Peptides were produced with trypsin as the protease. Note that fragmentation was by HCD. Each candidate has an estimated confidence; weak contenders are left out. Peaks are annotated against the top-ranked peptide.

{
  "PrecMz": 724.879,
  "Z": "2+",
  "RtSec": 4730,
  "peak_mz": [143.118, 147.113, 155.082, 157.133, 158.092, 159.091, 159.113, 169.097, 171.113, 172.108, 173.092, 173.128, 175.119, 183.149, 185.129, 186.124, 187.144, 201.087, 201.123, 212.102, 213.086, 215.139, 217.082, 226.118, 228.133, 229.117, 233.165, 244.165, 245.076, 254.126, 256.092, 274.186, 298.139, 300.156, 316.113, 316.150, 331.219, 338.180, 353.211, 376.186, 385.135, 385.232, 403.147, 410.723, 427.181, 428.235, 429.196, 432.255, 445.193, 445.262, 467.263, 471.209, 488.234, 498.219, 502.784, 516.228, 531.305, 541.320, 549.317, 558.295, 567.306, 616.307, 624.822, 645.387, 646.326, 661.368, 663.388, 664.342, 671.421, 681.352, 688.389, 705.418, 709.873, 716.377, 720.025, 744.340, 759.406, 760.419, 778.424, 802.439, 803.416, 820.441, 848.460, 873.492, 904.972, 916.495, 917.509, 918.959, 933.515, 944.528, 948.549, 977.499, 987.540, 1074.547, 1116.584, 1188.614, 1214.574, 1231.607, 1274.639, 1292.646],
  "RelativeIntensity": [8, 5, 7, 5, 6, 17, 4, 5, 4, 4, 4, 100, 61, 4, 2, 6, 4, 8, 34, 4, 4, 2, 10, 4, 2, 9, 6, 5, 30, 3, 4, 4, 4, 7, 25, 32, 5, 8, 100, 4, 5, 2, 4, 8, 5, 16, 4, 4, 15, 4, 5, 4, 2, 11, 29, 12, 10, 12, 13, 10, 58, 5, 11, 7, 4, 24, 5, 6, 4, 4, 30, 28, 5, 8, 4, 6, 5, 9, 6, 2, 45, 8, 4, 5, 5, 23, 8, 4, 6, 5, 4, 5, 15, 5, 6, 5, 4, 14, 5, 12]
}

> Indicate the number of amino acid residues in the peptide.
12 residues in total.

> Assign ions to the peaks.
- y1 +R, 175.119
- y2 +R, 331.219
- y3 +N, 445.262
- y5 +FI, 705.418
- y6 +D, 820.441
- y6^2, 410.723
- y7^2 +I, 467.263
- y8^2 +A, 502.784
- y9^2 +E, 567.306
- y10^2 +D, 624.822
- b2 +SL, 201.123
- b3 +D, 316.150
- b4 +E, 445.193
- b5 +A, 516.228
- b7 +ID, 744.340
- b11, 1274.639
- y1-NH3, 158.092
- y3-NH3, 428.235
- y4-NH3, 541.320
- y5-NH3, 688.389
- y6-NH3, 803.416
- y7-NH3, 916.495
- y8-NH3, 987.540
- y9-NH3, 1116.584
- y9-H2O^2, 558.295
- y10-NH3, 1231.607
- y10-NH3^2, 616.307
- b3-H2O, 298.139
- b4-H2O, 427.181
- b5-H2O, 498.219
- a2, 173.128
- a5, 488.234
- int. AI-CO, 157.133
- int. EA-CO, 173.092
- int. AI, 185.129
- int. EA, 201.087
- int. DE-CO, 217.082
- int. IN, 228.133
- int. LD, 229.117
- int. DE, 245.076
- int. AID, 300.156
- int. DEA, 316.113
- int. IDF, 376.186
- int. LDEA, 429.196
- int. FINR, 531.305

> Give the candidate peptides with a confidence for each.
SLDEAIDFINRR
Estimated confidence: 99%
Not ruled out: nothing close

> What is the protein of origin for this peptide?
aldehyde dehydrogenase [NAD(P)(+)] (ALDH3B1, A0A9L0R9X0), residues 456 to 467; number of other genes with the same peptide: 1.

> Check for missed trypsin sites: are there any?
1 missed: after R11.

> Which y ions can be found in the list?
y1, y2, y3, y5, y6, y7, y8, y9 and y10.